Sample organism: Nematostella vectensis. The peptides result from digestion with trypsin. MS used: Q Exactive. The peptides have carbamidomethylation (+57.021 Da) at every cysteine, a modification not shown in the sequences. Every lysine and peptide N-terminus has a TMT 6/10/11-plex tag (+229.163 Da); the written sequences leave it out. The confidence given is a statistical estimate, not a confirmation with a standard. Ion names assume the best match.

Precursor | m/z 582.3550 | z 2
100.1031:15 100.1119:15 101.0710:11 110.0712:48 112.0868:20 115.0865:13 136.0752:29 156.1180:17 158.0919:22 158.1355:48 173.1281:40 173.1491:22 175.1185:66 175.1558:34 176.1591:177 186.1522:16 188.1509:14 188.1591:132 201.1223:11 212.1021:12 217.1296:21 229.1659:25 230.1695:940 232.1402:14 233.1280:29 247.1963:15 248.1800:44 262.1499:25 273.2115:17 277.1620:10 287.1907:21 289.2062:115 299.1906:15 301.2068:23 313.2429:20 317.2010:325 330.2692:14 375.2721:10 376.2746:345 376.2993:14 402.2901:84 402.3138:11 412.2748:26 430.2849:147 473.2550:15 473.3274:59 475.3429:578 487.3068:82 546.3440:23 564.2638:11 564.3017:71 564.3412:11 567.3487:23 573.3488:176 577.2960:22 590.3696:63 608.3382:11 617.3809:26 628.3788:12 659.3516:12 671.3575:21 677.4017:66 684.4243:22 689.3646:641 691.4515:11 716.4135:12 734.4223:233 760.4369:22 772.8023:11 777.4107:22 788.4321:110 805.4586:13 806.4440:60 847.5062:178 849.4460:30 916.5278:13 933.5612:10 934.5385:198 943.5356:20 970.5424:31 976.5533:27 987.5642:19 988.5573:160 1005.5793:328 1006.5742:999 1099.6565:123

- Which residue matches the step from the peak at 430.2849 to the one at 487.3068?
  Here the gap is 57.0219, a match for glycine (G) with its residue mass of 57.0215.

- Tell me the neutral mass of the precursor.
  1162.695 Da, the result of (m/z minus 1.00728) times 2.

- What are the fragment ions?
  y1+ +K (376.2746); y2+ +V (475.3429); y3+ +D (590.3696); y4+ +S (677.4017); y5+ +G (734.4223); y6+ +L (847.5062); b1+ +S (317.2010); b2+ +L (430.2849); b3+ +G (487.3068); b5+ +SD (689.3646); b6+ +V (788.4321); y5-H2O+ (716.4135); b2-H2O+ (412.2748); b5-H2O+ (671.3575); a1+ (289.2062); a2+ (402.2901); a6+ (760.4369); precursor-H2O++ (573.3488); cleaved tag (230.1695)

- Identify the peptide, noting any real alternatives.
  SLGSDVK
Chance of being right: 99%

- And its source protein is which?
  Letm1 RBD domain-containing protein (NEMVEDRAFT_v1g241397, A7RXP3), residues 87 to 93.

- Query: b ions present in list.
  b1, b2, b3, b5 and b6.